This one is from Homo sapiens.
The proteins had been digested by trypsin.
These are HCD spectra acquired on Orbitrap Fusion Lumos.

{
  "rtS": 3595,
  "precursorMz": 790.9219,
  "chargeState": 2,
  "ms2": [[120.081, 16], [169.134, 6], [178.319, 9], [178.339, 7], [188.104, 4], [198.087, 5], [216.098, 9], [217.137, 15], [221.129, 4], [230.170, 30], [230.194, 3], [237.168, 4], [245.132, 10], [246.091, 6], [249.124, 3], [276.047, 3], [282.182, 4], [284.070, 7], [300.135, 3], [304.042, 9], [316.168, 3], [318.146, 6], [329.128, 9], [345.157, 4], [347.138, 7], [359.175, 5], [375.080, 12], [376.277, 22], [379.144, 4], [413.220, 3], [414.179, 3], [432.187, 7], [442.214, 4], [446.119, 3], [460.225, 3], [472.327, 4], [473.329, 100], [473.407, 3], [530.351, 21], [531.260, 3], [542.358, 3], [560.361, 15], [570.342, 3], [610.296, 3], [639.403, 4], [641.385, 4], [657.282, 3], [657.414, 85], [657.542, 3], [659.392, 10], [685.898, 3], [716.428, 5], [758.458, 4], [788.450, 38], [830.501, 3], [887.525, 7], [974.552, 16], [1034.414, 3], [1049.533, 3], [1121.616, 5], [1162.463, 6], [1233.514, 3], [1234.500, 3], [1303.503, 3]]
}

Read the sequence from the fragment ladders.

With a charge of 2+, the precursor at m/z 790.9219 amounts to 1579.829 Da as a neutral molecule.

With water plus a proton (19.018) as the starting point, the y ladder from the C-terminus reads:
y1 376.277: +357.259 = K(+229.16)
y2 473.329: +97.052 = P
y3 560.361: +87.032 = S
y4 657.414: +97.053 = P
y5 788.450: +131.036 = M
y6 887.525: +99.075 = V
y7 974.552: +87.027 = S
y8 1121.616: +147.064 = F
Subtracting the last y ion from MH+: 459.22 = an unresolved gap

The b ions, taken from the N-terminus, build up from a proton (1.007):
b2 245.132: +244.125 = maybe F + P, or L/I + M; order not shown
b3 359.175: +114.043 = N
b4 460.225: +101.050 = T

Putting the steps together: [gap 244.125]NTFSVMPSPK[TMT6plex]. This is not a full sequence.

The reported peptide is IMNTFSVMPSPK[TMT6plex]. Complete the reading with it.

244.125: IM, 244.125 by calculation
Total: 1579.831 Da calculated, 1579.829 Da from the precursor.

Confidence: 99%
Ion assignments:
120.081,Imm-F
188.104,int(NT-CO)
198.087,int(NT-H2O)
216.098,int(NT)
217.137,a2
221.129,int(TF-CO)
230.170,intact tag
245.132,b2
246.091,int(MN)
249.124,int(TF)
318.146,int(SVM)
329.128,int(MNT-H2O)
347.138,int(MNT)
359.175,b3
376.277,y1
442.214,b4-H2O
460.225,b4
473.329,y2
542.358,y3-H2O
560.361,y3
639.403,y4-H2O
657.414,y4
788.450,y5
887.525,y6
974.552,y7
1121.616,y8